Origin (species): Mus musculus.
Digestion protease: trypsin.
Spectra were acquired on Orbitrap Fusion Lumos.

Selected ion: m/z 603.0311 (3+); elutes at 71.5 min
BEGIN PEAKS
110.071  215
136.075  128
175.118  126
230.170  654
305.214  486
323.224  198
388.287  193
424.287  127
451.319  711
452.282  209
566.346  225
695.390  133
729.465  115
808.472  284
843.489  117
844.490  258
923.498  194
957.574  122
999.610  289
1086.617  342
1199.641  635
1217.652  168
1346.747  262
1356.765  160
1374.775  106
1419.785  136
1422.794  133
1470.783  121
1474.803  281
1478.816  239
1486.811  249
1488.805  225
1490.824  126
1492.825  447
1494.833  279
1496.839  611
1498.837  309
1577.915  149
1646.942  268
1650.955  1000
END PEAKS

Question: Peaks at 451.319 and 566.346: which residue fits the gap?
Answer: The gap is 115.027, which matches aspartate (D), residue mass 115.027.

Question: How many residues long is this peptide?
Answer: It contains 7 residues.

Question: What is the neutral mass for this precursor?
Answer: 1806.071 Da [(m/z − 1.00728) × 3].

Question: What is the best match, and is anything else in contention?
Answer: [+304.2071]-FK[+304.2071]DLEDK[+304.2071] (prob. 99%)

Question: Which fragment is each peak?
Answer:
451.319	y1
305.214	tag ion
999.610	b3
808.472	y4
566.346	y2
452.282	b1
923.498	y5
1356.765	b6
695.390	y3
424.287	a1

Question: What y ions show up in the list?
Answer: y1, y2, y3, y4 and y5.

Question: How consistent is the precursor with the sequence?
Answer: The calculated m/z comes out at 603.0309, for an error of +0.3 ppm.

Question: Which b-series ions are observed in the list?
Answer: b1, b3 and b6.

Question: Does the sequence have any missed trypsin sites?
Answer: 1, after K2.